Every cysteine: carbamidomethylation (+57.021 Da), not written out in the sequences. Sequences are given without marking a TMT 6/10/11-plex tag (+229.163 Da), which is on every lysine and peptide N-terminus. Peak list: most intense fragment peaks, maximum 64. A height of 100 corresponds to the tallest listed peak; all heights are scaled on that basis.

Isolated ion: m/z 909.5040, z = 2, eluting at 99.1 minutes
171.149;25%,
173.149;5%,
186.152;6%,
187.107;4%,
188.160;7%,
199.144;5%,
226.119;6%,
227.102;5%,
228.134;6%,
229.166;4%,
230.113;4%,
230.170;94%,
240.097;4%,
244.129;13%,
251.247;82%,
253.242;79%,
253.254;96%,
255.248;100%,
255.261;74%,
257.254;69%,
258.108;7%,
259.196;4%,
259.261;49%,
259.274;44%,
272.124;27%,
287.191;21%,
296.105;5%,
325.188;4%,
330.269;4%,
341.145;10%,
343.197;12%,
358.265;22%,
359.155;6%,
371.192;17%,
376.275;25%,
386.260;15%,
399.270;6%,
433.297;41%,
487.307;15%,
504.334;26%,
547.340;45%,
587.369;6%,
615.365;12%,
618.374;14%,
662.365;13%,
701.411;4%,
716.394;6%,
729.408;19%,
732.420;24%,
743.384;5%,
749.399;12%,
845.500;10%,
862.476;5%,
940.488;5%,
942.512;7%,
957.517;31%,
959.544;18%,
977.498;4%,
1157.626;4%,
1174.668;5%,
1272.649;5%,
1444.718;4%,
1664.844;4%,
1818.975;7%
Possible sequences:
1. GVTQNLDISNGNK [high]
Elemental formula: C71[13C]8H134N20[15N]2O26 | Monoisotopic mass: 1817.0049 Da | Error: -6.3 ppm | Explained intensity: 25% | Bond coverage: 9 of 12 | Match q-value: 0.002 | Protein's organism: Mytilus galloprovincialis | Precursor neutral mass: 1816.993 Da | Termini: one end was not made by the enzyme | Residues the ladder does not order: L6-D7, I8-S9, G11-N12
Identified fragments:
230.17	tag ion
259.20	a(1)+
287.19	b(1)+
358.27	a(2)+
376.28	y(1)+
386.26	b(2)+
487.31	b(3)+
547.34	y(3)+
587.37	a(4)+
615.37	b(4)+
701.41	a(5)+
729.41	b(5)+
940.49	b(7)-NH3+
957.52	b(7)+
1157.63	b(9)+

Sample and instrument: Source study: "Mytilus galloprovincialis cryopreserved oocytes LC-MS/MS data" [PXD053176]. The sample is from Mytilus galloprovincialis. Recorded for this sample: material: oocytes; multiplexed conditions: seawater control, DMSO 1.5 M, ethylene glycol 1.5 M, each cryoprotectant with flash freezing or monitored slow freezing; fraction: 3. The digestion used trypsin. Mass spectrometer: LTQ Orbitrap Elite.